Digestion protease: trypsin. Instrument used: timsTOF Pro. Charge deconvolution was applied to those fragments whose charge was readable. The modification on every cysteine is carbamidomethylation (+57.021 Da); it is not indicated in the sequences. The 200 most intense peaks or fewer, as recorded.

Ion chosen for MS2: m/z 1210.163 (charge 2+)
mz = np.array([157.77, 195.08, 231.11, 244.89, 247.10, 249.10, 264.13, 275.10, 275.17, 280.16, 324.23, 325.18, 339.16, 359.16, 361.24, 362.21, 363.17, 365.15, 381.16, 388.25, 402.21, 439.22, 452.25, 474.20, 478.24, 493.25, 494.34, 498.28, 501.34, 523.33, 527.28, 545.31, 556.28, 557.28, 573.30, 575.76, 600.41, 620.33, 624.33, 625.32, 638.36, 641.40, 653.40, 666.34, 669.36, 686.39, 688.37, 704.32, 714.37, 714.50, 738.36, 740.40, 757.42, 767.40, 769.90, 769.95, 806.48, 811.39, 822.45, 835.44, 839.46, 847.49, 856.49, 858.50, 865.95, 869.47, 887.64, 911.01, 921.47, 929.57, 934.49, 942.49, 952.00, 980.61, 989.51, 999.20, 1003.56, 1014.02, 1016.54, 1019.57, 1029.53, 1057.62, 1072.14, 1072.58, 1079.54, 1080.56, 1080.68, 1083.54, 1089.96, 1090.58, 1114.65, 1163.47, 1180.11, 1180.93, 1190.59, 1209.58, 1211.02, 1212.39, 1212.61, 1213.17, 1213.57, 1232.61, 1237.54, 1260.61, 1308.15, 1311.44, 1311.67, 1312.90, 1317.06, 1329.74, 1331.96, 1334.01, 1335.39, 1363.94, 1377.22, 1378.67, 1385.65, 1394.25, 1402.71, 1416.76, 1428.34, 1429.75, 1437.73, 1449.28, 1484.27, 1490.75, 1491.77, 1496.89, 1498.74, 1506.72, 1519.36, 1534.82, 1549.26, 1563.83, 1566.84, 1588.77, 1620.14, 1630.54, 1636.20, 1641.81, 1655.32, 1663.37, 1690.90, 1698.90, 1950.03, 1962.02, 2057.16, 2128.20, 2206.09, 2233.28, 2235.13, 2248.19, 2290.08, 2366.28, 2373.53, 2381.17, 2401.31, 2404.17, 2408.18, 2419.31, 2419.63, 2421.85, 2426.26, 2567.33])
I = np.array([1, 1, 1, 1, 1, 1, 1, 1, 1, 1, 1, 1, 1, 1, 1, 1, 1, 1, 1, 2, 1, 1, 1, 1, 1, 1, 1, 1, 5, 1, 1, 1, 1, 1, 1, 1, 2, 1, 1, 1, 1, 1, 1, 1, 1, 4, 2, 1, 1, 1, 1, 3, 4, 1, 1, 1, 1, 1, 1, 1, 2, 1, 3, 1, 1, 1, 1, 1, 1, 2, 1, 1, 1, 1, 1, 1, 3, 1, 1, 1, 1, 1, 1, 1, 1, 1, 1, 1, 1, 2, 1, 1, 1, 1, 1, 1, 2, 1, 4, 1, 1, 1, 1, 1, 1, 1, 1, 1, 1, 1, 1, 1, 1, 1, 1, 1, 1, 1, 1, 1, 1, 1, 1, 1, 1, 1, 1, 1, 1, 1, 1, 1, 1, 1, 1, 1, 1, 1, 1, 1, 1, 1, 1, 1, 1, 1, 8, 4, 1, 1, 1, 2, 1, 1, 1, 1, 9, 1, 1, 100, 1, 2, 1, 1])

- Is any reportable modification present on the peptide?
  None.

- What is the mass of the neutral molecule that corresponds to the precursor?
  By the relation M = (m/z − 1.00728) × 2, M is 2418.311 Da.

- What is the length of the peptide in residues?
  The peptide is 22 residues long.

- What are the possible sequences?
  QYAPLLAVFSSQGQSELVLLQK, firm

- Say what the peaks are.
  275.17 y2, 388.25 y3, 501.34 y4, 600.41 y5, 929.57 y8, 1057.62 y9, 1114.65 y10, 1329.74 y12, 1416.76 y13, 1563.83 y14, 2057.16 y19, 2128.20 y20, 363.17 b3, 573.30 b5, 686.39 b6, 757.42 b7, 856.49 b8, 1003.56 b9, 1090.58 b10, 1490.75 b14, 275.10 b2-NH3, 556.28 b5-NH3, 669.36 b6-NH3, 740.40 b7-NH3, 839.46 b8-NH3, 1072.58 b10-H2O, 264.13 a2, 2419.31 precursor, 324.23 int(PLL), 494.34 int(PLLAV), 641.40 int(PLLAVF), 1491.77 b14 isotope

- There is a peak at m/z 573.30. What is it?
  Ion b5 is the peak at m/z 573.30: the first 5 residues (QYAPL), charge 1+.

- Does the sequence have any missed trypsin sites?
  It has none.

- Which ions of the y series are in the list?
  y2, y3, y4, y5, y8, y9, y10, y12, y13, y14, y19 and y20.